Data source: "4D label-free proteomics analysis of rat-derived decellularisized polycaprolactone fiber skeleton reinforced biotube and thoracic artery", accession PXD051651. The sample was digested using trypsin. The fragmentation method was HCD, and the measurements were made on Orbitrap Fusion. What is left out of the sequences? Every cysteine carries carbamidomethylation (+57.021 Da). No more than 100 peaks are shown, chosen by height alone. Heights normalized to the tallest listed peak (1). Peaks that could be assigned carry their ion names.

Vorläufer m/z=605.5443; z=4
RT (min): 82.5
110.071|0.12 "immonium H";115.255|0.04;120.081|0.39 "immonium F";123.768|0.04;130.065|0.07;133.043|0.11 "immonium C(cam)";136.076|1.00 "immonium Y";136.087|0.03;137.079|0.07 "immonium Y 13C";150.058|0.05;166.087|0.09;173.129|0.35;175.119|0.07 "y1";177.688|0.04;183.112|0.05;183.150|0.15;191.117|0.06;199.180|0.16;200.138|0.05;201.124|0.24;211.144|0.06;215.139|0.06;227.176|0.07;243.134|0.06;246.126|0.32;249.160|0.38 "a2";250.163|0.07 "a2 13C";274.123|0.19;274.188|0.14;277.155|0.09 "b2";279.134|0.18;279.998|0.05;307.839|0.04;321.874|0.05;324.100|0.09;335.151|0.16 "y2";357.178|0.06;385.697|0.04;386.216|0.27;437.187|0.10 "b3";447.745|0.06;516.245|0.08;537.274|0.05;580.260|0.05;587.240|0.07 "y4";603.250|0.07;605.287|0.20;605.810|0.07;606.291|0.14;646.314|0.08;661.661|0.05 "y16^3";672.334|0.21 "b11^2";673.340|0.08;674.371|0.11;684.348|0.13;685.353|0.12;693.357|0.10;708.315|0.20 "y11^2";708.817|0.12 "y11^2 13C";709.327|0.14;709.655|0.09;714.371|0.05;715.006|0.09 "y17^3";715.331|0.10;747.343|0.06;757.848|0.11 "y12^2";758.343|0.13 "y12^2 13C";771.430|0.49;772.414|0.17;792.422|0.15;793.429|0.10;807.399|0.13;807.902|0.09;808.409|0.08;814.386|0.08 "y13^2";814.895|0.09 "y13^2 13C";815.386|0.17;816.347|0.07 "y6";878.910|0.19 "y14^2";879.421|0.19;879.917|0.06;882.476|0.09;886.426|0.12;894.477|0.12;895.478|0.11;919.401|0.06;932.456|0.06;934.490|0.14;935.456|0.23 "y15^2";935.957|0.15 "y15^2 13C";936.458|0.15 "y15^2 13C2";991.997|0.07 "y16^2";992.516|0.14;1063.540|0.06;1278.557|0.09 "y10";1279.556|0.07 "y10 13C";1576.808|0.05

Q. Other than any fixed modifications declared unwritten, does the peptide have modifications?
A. No, nothing to report.

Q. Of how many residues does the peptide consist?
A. Residues: 19.

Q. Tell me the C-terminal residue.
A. R = arginine.

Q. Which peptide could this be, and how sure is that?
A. LYCLIEIVHSDLFTQHDCR
Assignment confidence: secure

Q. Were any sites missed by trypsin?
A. No site was missed.

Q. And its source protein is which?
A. Dedicator of cyto-kinesis 1 (Dock1, A0ABK0LYE1), residues 859 to 877 (not unique: other genes encoding it, 1).